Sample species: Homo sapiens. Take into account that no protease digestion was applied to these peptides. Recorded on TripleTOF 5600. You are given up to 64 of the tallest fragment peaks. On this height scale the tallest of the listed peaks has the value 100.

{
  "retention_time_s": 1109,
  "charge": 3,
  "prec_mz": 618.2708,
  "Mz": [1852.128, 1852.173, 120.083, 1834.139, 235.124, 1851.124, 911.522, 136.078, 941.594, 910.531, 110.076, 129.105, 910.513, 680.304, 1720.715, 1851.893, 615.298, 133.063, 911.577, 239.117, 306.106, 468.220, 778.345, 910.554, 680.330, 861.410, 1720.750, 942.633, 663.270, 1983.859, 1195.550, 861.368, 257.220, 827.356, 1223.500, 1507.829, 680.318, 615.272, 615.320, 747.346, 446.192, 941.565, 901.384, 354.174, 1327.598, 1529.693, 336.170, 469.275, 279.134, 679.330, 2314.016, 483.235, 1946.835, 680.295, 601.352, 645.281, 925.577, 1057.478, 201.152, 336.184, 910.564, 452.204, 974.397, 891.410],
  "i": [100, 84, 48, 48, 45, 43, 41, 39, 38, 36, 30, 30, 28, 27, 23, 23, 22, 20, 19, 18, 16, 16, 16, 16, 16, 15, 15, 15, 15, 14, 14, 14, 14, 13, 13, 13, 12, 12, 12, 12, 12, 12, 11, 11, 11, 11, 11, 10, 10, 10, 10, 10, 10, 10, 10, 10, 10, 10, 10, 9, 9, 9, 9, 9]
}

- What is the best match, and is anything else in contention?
  NPQQFYTM[Oxidation]FPHTPDN
Confidence: 0.99
Competing matches: none

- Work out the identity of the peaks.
  immonium F = 120.083, immonium Y = 136.078, y6+ = 680.304, b5+ = 615.298, y1+ = 133.063, b4+ = 468.220, b6+ = 778.345, b14+ = 1720.750, y6-NH3+ = 663.270, y14-NH3++ = 861.368, y7+ = 827.356, y4+ = 446.192, internal PHT = 336.170, internal FPHT = 483.235, y8+ = 974.397

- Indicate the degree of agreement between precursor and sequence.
  Theoretical m/z 618.2702; mass error +1.0 ppm.